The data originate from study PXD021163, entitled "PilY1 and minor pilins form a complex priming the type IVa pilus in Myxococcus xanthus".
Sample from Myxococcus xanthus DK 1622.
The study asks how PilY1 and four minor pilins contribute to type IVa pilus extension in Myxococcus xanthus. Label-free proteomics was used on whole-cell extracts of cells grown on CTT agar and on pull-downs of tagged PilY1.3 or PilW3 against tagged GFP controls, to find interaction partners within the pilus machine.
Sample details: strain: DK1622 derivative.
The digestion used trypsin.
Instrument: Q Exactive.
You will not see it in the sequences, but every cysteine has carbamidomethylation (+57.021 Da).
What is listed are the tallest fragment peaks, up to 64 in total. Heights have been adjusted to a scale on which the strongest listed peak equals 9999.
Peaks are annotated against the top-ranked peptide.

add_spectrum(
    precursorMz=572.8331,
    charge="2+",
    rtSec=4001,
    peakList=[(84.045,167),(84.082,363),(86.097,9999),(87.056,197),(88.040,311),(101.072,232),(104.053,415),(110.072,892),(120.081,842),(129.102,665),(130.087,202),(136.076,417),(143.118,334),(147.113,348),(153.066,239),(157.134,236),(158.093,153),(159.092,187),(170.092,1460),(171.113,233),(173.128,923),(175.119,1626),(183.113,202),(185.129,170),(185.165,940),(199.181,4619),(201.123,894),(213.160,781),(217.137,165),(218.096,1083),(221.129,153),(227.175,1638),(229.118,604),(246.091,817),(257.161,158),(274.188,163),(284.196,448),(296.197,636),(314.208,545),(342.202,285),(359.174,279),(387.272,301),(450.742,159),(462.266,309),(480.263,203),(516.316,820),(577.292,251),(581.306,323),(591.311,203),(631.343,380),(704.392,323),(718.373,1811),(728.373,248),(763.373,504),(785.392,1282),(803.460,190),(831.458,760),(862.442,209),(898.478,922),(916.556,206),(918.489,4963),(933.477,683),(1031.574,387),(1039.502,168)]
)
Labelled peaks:
* 84.045 = imm. E-H2O
* 86.097 = imm. L/I
* 88.040 = imm. D
* 158.093 = y1-NH3
* 173.128 = int. LS-CO
* 175.119 = y1
* 183.113 = int. LS-H2O
* 185.165 = int. LV-CO
* 199.181 = a2
* 201.123 = int. LS
* 213.160 = int. LV
* 227.175 = b2
* 257.161 = y2-NH3
* 274.188 = y2
* 296.197 = b3-H2O
* 314.208 = b3
* 342.202 = int. ELV
* 387.272 = y3
* 450.742 = y8-H2O²⁺
* 516.316 = y4
* 631.343 = y5
* 718.373 = y6
* 831.458 = y7
* 918.489 = y8
* 1031.574 = y9
Candidate: LLSLSDELVR
Probability: 0.50
Competing matches: LLSISDELVR 0.50
I/L variants: identical fragment masses.
Neutral mass: 1143.652 Da
Likely co-fragmented peptide: NMLGFTGTFR (2+), giving b2 246.091, b3 359.174, y5 581.306, y6 728.373, y7 785.392, y8 898.478